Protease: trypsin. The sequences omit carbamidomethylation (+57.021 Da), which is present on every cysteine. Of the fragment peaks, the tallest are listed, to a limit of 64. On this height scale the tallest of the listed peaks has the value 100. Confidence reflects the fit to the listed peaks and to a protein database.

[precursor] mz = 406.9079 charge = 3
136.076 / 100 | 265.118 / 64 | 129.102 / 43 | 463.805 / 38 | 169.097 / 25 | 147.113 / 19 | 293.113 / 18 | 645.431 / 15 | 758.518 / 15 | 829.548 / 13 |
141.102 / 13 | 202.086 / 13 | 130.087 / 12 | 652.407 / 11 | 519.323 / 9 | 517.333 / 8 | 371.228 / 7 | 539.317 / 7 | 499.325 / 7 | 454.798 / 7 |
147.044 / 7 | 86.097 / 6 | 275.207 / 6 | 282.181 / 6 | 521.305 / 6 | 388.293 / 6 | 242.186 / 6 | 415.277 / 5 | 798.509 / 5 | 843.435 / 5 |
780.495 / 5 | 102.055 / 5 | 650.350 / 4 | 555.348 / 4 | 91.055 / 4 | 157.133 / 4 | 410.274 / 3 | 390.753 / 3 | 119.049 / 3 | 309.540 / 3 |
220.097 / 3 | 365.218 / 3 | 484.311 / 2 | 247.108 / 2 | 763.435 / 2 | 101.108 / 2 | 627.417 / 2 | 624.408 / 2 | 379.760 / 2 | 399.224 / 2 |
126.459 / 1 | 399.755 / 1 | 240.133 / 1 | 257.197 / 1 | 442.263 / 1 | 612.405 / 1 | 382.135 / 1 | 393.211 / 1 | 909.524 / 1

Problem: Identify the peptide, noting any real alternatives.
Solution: YEPAIKEIKK - near certain

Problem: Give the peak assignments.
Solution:
ion	m/z
y1	147.113
y2	275.207
y3	388.293
y4	517.333
y5	645.431
y6	758.518
y6 2+	379.760
y7	829.548
y7 2+	415.277
y8 2+	463.805
y8 3+	309.540
b2	293.113
y1-H2O	129.102
y1-NH3	130.087
y2-H2O	257.197
y4-H2O	499.325
y5-H2O	627.417
y8-H2O 2+	454.798
y9-H2O 2+	519.323
a2	265.118
int. PA-CO	141.102
int. PA	169.097
int. IK	242.186
int. PAI	282.181
int. IKE	371.228
int. PAIK	410.274
int. AIKE	442.263
int. IKEI	484.311
int. PAIKE	539.317
int. PAIKEI	652.407
imm L/I	86.097
imm K	101.108
imm E	102.055
imm Y	136.076